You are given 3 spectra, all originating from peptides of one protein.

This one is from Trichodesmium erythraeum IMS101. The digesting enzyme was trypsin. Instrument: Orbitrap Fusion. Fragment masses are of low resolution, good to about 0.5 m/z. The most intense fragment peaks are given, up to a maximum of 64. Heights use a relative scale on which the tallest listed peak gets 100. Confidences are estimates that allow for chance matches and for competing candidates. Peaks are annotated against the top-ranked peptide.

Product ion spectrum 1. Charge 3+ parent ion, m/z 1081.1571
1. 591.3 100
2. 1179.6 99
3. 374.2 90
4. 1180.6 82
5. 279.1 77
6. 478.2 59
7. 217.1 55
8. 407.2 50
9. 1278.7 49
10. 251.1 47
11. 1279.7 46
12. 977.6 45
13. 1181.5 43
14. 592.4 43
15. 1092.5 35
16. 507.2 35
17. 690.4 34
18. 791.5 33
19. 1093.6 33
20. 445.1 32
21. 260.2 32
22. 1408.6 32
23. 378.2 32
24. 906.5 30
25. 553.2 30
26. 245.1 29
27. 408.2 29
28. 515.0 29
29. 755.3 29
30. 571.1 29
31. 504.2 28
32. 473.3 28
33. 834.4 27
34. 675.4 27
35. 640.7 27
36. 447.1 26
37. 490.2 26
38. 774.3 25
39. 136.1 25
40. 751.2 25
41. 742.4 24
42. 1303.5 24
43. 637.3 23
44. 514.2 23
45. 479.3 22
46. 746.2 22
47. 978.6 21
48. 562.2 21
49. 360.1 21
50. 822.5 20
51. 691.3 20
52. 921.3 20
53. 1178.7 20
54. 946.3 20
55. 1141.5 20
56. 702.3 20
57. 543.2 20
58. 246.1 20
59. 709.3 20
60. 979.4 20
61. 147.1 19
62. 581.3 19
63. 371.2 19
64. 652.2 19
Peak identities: 591.3 = y5, 1179.6 = y11, 1180.6 = y11 isotope, 279.1 = b2, 478.2 = y4, 407.2 = y3, 1278.7 = y12, 251.1 = a2, 1279.7 = y12 isotope, 977.6 = y9, 592.4 = y5 isotope, 1092.5 = y10, 507.2 = b4, 690.4 = y6, 791.5 = y7, 260.2 = y2, 378.2 = b3, 906.5 = y8, 675.4 = b6-H2O, 136.1 = imm(Y), 1303.5 = b11, 479.3 = y4 isotope, 978.6 = y9 isotope, 360.1 = b3-H2O, 147.1 = y1, 652.2 = b11++
Candidate: MFVEEGFADNYGDDPFEVSDADTVLAFLK
Estimated confidence: 99%

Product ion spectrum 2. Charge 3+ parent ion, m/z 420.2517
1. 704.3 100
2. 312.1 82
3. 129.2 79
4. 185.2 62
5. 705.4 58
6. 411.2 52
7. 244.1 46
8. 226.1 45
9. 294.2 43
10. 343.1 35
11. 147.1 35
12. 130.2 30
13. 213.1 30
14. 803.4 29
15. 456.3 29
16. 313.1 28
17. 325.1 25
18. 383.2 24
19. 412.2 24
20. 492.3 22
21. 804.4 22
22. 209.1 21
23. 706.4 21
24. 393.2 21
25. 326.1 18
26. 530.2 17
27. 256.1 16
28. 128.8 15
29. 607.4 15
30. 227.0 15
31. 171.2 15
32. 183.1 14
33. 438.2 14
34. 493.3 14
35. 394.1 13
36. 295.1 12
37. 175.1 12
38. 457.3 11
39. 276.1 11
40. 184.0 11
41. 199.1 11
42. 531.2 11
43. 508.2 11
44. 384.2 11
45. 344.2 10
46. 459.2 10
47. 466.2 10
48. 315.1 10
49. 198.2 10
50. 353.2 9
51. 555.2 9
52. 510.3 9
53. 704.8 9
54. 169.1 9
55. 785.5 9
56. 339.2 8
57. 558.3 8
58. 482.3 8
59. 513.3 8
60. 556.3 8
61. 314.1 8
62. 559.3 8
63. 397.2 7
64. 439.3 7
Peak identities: 704.3 = y6, 185.2 = a2, 294.2 = y2, 147.1 = y1, 213.1 = b2, 803.4 = y7, 456.3 = b4, 492.3 = y4, 393.2 = y3, 607.4 = y5, 438.2 = b4-H2O, 457.3 = b4 isotope, 466.2 = y8++
Candidate: VIDKVPDVVFK
Estimated confidence: 99%

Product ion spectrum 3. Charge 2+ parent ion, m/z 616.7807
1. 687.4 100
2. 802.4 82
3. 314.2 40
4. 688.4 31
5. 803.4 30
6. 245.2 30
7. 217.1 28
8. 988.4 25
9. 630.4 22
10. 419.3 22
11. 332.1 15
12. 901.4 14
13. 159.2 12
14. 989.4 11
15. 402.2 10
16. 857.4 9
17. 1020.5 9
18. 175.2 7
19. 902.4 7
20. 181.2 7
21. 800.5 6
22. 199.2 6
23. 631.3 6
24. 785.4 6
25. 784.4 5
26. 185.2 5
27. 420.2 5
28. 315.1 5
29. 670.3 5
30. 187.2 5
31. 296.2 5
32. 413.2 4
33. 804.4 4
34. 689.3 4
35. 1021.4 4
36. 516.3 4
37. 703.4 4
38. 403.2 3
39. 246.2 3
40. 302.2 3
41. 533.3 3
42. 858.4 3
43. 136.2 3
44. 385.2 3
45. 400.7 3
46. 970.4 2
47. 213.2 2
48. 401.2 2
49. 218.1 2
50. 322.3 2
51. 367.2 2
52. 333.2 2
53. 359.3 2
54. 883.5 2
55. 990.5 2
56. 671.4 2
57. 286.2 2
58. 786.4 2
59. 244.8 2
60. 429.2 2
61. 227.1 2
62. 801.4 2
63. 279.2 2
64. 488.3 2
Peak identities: 687.4 = y6, 802.4 = y7, 314.2 = b3-H2O, 688.4 = y6 isotope, 803.4 = y7 isotope, 245.2 = b2, 217.1 = a2, 988.4 = y9, 630.4 = y5, 419.3 = y3, 332.1 = b3, 901.4 = y8, 989.4 = y9 isotope, 175.2 = y1, 902.4 = y8 isotope, 631.3 = y5 isotope, 785.4 = y7-NH3, 784.4 = y7-H2O, 420.2 = y3 isotope, 670.3 = y6-NH3, 413.2 = b4-H2O, 516.3 = y4-NH3, 533.3 = y4, 970.4 = y9-H2O, 401.2 = y3-H2O, 322.3 = y2, 671.4 = y6-NH3 isotope, 786.4 = y7-NH3 isotope, 227.1 = b2-H2O
Candidate: DESVDGPNPFR
Estimated confidence: 99%

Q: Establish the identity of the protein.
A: Glutathione-dependent peroxiredoxin (Tery_0162, Q11A18).

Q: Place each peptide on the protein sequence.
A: VIDKVPDVVFK (2-12), DESVDGPNPFR (17-27), MFVEEGFADNYGDDPFEVSDADTVLAFLK (145-173).

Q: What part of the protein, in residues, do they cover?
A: covered=51; length=189 residues; coverage=27%